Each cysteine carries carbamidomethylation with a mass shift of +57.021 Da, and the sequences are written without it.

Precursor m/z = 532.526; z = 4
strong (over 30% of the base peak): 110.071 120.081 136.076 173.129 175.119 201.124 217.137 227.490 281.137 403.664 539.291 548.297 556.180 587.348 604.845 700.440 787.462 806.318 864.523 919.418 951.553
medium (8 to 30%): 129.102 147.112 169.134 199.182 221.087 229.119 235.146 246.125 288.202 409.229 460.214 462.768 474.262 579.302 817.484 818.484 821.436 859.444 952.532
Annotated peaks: 175.119 = y1, 288.202 = y2, 474.262 = y4, 587.348 = y5, 700.440 = y6, 787.462 = y7, 462.768 = y8 2+, 548.297 = y11 2+, 604.845 = y12 2+, 806.318 = b7, 403.664 = b7 2+, 919.418 = b8, 460.214 = b8 2+, 229.119 = y4-NH3 2+, 539.291 = y11-H2O 2+, 173.129 = internal SI-CO, 201.124 = internal SI, 110.071 = H immonium
Rank 1: IHHGMDDLIGGGHSILEGLR [99%]
Modified residues: none; Formula: C91H147N29O28S; Calculated monoisotopic mass: 2126.0691 Da; Explained intensity: 54%; Protein: Golgi SNAP receptor complex member 2 (GOSR2, F1N652); Position in protein: 176-195; Species: Bos taurus; Measured neutral mass: 2126.075 Da

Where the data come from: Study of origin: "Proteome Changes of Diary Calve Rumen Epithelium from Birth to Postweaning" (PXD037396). Derived from Bos taurus. Recorded for this sample: strain: Holstein; material: rumen epithelium. Protease used: trypsin. The mass spectrometer used was Q Exactive HF, with HCD as the fragmentation method.